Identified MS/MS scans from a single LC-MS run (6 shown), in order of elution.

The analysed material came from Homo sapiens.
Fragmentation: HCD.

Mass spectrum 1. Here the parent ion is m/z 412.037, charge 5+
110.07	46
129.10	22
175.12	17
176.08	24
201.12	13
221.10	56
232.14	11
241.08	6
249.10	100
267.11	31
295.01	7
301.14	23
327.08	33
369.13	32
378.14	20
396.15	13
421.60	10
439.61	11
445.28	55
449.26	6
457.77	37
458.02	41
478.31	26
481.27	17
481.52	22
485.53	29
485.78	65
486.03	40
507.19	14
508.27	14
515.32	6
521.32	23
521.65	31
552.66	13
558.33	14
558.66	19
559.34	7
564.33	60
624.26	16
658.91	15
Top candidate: VEHEEVAQRVIKLHRGR, good
Bond coverage: 7 of 16 | Source protein: Transmembrane and coiled-coil domain-containing protein 3 (TMCO3, Q6UWJ1) | Order not shown by the fragments: V1-H3, Q8-R15
Peak assignments:
ion	m/z
Imm-H	110.07
y1	175.12
a2	201.12
y2	232.14
int. EHE-H2O	378.14
int. EHE	396.15
y10+++	421.60
y11+++	445.28
y12+++	478.31
y4-NH3	508.27
y13+++	521.32
y13+++ isotope	521.65
y14+++	564.33
b5	624.26
y11-NH3++	658.91

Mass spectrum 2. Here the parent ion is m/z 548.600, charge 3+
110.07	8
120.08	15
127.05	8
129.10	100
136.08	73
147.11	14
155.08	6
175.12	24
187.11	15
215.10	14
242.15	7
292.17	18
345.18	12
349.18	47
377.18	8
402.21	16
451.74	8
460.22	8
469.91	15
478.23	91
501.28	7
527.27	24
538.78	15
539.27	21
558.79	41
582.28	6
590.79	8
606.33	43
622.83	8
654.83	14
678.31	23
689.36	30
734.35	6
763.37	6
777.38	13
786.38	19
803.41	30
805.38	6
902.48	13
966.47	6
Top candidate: GDYKDVVNM(ox)KESSR, good
Bond coverage: 9 of 13 | Source protein: Transmembrane and coiled-coil domain-containing protein 3 (TMCO3, Q6UWJ1) | Order not shown by the fragments: G1-Y3, D5-V6
Peak assignments:
ion	m/z
Imm-Y	136.08
y1	175.12
int. DV-CO	187.11
int. DV	215.10
int. YK	292.17
y6-CH4SO++	345.18
y3	349.18
y6++	377.18
y4-H2O	460.22
y4	478.23
p-CH4SO+++	527.27
y10-CH4SO++	558.79
y10++	590.79
y5	606.33
y11-CH4SO++	622.83
y11++	654.83
b6	678.31
y6-CH4SO	689.36
b7	777.38
y7-CH4SO	803.41
y8	966.47

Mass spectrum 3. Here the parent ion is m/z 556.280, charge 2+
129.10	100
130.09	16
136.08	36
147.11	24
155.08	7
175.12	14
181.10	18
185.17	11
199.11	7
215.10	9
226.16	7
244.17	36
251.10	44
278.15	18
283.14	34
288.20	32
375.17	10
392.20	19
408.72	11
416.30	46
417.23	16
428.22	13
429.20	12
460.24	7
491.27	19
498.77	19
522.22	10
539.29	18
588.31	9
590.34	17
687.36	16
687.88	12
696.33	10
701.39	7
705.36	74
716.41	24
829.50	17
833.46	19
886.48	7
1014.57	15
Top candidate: DYKDVVNMK, firm
Bond coverage: 8 of 8 | Source protein: Transmembrane and coiled-coil domain-containing protein 3 (TMCO3, Q6UWJ1) | Order not shown by the fragments: none
Peak assignments:
ion	m/z
y1-H2O	129.10
y1-NH3	130.09
Imm-Y	136.08
y1	147.11
int. DV	215.10
a2	251.10
y2	278.15
y3-NH3	375.17
y3	392.20
y7-NH3++	408.72
y7++	417.23
int. DVVN	428.22
y4	491.27
y8++	498.77
b4	522.22
y5	590.34
y6	705.36
y7	833.46

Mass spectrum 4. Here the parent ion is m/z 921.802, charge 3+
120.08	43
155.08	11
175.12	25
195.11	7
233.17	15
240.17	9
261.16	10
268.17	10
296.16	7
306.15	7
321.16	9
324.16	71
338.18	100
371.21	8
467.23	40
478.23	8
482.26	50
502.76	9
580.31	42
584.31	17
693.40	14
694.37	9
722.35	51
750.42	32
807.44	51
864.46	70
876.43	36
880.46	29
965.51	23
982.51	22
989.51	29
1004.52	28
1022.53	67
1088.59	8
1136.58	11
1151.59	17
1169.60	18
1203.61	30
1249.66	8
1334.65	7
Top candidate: FLPPEPGPFPGIVDMFGTGGGLLEYR, firm
Bond coverage: 16 of 25 | Order not shown by the fragments: F1-L2, P4-E5, P6-F9, P10-G11, I12-M15
Peak assignments:
ion	m/z
Imm-F	120.08
int. PG	155.08
y1	175.12
int. PP	195.11
a2	233.17
b2	261.16
int. PGI	268.17
int. FGT	306.15
y2-NH3	321.16
int. PPE	324.16
y2	338.18
y3	467.23
int. PPEPG	478.23
int. PGIVD	482.26
y10-H2O++	502.76
y4	580.31
b5	584.31
y5	693.40
y6	750.42
y7	807.44
y8	864.46
y9	965.51
b9	982.51
y10-H2O	1004.52
y10	1022.53
b11	1136.58
y11-H2O	1151.59
y11	1169.60
y23++	1203.61

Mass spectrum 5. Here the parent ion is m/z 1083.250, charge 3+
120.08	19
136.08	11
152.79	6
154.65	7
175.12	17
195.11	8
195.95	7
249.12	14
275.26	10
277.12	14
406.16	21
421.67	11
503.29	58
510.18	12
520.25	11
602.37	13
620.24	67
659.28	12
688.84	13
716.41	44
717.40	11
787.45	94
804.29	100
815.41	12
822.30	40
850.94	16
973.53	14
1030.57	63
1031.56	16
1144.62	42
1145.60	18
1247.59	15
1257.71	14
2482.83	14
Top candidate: (ac)-GELC(cam)LSMASFLKGITAAVVINGSVANVGGTLR, good
Bond coverage: 9 of 31 | Source protein: Acyl-coenzyme A thioesterase 1 (ACOT1, Q86TX2) | Order not shown by the fragments: G1-V19, S23-V24, G28-L31
Peak assignments:
ion	m/z
Imm-F	120.08
y1	175.12
y5	503.29
y6	602.37
y7	716.41
y8	787.45
y10	973.53
y11	1030.57
y12	1144.62
y13	1257.71

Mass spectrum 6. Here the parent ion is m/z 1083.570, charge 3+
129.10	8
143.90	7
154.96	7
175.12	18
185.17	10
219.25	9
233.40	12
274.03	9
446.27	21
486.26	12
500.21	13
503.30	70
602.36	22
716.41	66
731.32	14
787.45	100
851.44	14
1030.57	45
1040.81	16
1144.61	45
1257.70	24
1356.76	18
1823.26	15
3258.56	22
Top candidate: (carb)-GELC(cam)LSMASFLKGITAAVVINGSVANVGGTLR, good
Bond coverage: 10 of 31 | Source protein: Acyl-coenzyme A thioesterase 1 (ACOT1, Q86TX2) | Order not shown by the fragments: G1-V18, G22-V24, G29-L31
Peak assignments:
ion	m/z
y1	175.12
y4	446.27
y5-NH3	486.26
y5	503.30
y6	602.36
y7	716.41
y8	787.45
y11	1030.57
y12	1144.61
y13	1257.70
y14	1356.76